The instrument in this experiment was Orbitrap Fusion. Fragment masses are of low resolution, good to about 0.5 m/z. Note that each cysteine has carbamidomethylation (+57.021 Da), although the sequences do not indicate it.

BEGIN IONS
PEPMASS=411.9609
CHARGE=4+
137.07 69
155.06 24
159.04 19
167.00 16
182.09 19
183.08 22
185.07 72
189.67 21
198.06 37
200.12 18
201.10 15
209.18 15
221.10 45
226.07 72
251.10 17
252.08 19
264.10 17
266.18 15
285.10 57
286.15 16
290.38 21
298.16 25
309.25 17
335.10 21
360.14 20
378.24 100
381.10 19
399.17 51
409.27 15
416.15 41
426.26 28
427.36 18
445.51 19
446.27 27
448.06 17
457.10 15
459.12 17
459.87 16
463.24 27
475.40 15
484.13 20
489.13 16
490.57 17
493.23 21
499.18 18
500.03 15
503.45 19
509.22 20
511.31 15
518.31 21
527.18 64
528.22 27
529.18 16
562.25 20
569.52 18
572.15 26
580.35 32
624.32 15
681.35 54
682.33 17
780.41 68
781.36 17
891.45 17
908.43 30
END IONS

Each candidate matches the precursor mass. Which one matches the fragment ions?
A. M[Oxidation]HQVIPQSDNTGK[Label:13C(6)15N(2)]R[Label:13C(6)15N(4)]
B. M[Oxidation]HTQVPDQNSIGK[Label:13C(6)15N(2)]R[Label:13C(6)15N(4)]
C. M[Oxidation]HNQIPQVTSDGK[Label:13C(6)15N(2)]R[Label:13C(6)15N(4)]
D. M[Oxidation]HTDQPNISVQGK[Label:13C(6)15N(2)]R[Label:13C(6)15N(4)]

C (M[Oxidation]HNQIPQVTSDGK[Label:13C(6)15N(2)]R[Label:13C(6)15N(4)]).

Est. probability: 99%
Peaks accounted for: 185.07 (y1); 378.24 (y3); 189.67 (y3(2+)); 493.23 (y4); 580.35 (y5); 681.35 (y6); 780.41 (y7); 908.43 (y8); 503.45 (y9(2+)); 624.32 (y11(2+)); 285.10 (b2); 399.17 (b3); 200.12 (b3(2+)); 527.18 (b4); 264.10 (b4(2+)); 562.25 (y5-H2O); 891.45 (y8-NH3); 381.10 (b3-H2O); 509.22 (b4-H2O); 499.18 (a4); 528.22 (b4 isotope); 682.33 (y6 isotope); 781.36 (y7 isotope)